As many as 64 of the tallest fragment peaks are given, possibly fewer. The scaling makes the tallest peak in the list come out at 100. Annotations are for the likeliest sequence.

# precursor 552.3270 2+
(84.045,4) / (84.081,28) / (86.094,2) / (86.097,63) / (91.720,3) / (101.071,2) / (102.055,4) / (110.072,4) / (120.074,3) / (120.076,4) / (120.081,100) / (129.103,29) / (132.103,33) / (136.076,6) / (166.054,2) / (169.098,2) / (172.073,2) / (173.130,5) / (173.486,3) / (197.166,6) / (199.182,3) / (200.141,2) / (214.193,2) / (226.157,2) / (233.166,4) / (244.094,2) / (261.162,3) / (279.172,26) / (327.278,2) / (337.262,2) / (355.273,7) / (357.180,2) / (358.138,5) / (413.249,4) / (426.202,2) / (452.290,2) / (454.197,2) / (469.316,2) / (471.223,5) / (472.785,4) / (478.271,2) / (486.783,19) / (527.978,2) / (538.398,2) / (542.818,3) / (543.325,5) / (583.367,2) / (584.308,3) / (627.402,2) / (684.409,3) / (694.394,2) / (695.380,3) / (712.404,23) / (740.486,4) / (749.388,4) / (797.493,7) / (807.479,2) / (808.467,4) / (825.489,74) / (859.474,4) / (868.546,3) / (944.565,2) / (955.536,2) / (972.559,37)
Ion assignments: 84.045 (imm E-H2O) | 84.081 (imm K-NH3) | 86.097 (imm L/I) | 102.055 (imm E) | 120.081 (imm F) | 132.103 (y1) | 172.073 (NG internal) | 214.193 (a2) | 244.094 (GGE internal) | 261.162 (y2-H2O) | 279.172 (y2) | 327.278 (a3) | 337.262 (b3-H2O) | 355.273 (b3) | 357.180 (GGEL internal) | 358.138 (NGGE internal) | 413.249 (b8²⁺) | 452.290 (b4-NH3) | 469.316 (b4) | 478.271 (b9-NH3²⁺) | 486.783 (b9²⁺) | 543.325 (parent-H2O²⁺) | 684.409 (a7) | 694.394 (b7-H2O) | 695.380 (b7-NH3) | 712.404 (b7) | 749.388 (y7) | 797.493 (a8) | 807.479 (b8-H2O) | 808.467 (b8-NH3) | 825.489 (b8) | 944.565 (a9) | 955.536 (b9-NH3) | 972.559 (b9)
Putative peptide: KIINGGELFL [0.99]
Organism: Homo sapiens; Observed mass: 1102.639 Da; Order not shown by the fragments: K1-I3, G5-E7

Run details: The sample material stems from Homo sapiens. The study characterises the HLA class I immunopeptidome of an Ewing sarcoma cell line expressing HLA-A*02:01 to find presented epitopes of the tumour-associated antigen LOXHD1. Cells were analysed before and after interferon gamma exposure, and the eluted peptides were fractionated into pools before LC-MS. Sample details: run type: fraction series; strain: SK-N-MC expressing HLA-A*02:01; material: cells; health: Ewing sarcoma; treatment: interferon gamma; dose: 100 IU/mL; time: 24 h; extract: HLA class I peptides (bb7.2 immunoprecipitation); fraction: 9. Take into account that no protease digestion was applied to these peptides. MS instrument: Orbitrap Fusion | fragmentation: HCD.